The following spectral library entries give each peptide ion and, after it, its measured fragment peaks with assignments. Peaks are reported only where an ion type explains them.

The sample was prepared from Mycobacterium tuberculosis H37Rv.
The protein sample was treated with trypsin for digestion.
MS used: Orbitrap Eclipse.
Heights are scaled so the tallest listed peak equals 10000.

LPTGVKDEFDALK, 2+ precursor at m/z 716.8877
120.080 1585 "imm F" / 129.102 3552 "y1-H2O" / 130.086 2576 "y1-NH3" / 147.112 3891 "y1" / 183.149 2124 "a2" / 211.143 1501 "b2" / 256.129 1322 "internal-PTG" / 260.196 2211 "y2" /
331.235 2905 "y3" / 355.196 1635 "internal-PTGV" / 561.296 1525 "y10(2+)" / 611.820 2382 "y11(2+)" / 660.346 10000 "y12(2+)" / 707.882 2160 "prec-H2O(2+)" / 708.381 3156 "prec-NH3(2+)" / 837.399 2214 "y7" /
965.490 3377 "y8" / 1102.537 1322 "b10" / 1121.578 2306 "y10" / 1173.581 2730 "b11" / 1222.630 3066 "y11"
Confidence in the match: 99%

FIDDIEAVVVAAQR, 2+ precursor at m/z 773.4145
120.081 4514 "imm F" / 175.119 2881 "y1" / 233.165 6084 "a2" / 261.159 1927 "b2" / 344.146 1719 "internal-IDD" / 445.253 1957 "y4" / 491.215 3647 "b4" / 544.321 2700 "y5" /
643.390 4558 "y6" / 742.458 3784 "y7" / 813.496 5259 "y8" / 942.538 10000 "y9" / 1055.613 1846 "y10" / 1170.656 1511 "y11" / 1285.676 6006 "y12"
Confidence in the match: 99%

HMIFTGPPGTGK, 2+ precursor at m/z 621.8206
110.071 6310 "imm H" / 120.081 4479 "imm F" / 129.102 3522 "y1-H2O" / 269.107 10000 "b2" / 364.181 4494 "b3-H2O" / 382.195 3097 "b3" / 556.312 8051 "y6" / 613.332 4407 "y7" /
714.385 3395 "y8" / 861.447 4381 "y9" / 974.533 7652 "y10" / 1105.563 2902 "y11"
Confidence in the match: 99%

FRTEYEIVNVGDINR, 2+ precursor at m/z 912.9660
120.081 1712 "imm F" / 136.075 2288 "imm Y" / 175.119 6228 "y1" / 272.134 1772 "y2-NH3" / 287.150 3532 "b2-NH3" / 402.247 10000 "y3" / 517.272 3192 "y4" / 534.271 2222 "b4" /
679.326 2479 "b5-H2O" / 787.411 2369 "y7" / 826.375 2923 "b6" / 886.469 3004 "y8" / 903.961 1806 "prec-H2O(2+)" / 904.457 6155 "prec-NH3(2+)" / 939.456 1935 "b7" / 999.551 2776 "y9" /
1038.519 1739 "b8" / 1124.570 1873 "a9" / 1128.597 1739 "y10" / 1129.606 1953 "y10 isotope" / 1152.575 1728 "b9" / 1291.665 2286 "y11" / 1423.683 4343 "b12"
Confidence in the match: 99%